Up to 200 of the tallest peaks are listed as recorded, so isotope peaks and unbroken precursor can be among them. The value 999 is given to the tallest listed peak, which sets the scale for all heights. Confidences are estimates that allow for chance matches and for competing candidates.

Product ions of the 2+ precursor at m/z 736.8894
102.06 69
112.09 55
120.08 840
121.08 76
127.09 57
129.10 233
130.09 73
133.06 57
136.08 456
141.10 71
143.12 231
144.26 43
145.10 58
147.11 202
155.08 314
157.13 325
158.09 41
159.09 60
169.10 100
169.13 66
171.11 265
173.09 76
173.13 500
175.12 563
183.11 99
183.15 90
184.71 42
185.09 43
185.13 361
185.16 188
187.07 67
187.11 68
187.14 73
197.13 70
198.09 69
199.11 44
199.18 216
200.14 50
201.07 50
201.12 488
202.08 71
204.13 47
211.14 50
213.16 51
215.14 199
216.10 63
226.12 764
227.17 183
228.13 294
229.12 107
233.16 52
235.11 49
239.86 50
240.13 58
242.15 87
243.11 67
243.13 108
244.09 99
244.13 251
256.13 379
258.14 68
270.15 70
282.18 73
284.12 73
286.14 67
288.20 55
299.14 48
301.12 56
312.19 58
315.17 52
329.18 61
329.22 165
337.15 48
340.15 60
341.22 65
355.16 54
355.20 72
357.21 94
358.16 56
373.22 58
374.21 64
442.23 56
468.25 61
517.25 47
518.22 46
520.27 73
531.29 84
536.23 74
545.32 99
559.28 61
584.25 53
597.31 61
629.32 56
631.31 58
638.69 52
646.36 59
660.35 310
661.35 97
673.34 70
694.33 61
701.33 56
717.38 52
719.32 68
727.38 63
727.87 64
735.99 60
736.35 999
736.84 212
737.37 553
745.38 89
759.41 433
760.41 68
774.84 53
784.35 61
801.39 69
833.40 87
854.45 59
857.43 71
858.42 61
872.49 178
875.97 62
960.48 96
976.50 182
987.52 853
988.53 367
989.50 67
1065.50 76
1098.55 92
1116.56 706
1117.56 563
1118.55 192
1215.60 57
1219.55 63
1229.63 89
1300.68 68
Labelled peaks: 987.52: y8; 226.12: b3-H2O; 1116.56: y9; 175.12: y1; 759.41: y6; 988.53: y8 13C; 155.08: b2-H2O; 660.35: y5; 244.13: b3; 872.49: y7; 329.22: a4; 545.32: y4; 357.21: b4; 1098.55: y9-H2O; 1229.63: y10; 173.09: b2; 102.06: imm. E; 1300.68: y11; 760.41: y6 13C; 727.87: p-H2O++; 468.25: b5-H2O; 159.09: imm. W; 145.10: a2; 358.16: LEN[+0.9840] internal; 112.09: imm. R-NH3; 584.25: b6-NH3; 158.09: y1-NH3
Best candidate: ATALEN[+0.9840]LVDAIWR [high, 99%]
Backbone bonds with an ion: 9 of 12 | Neutral mass: 1471.764 Da | Residues whose order the peaks leave open: A1-T2, A10-W12

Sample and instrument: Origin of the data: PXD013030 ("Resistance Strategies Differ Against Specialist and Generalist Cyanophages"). Experimental condition: organism: Synechococcus; treatment: cyanophage infection. The proteins were cleaved with trypsin. Measured on Q Exactive (HCD).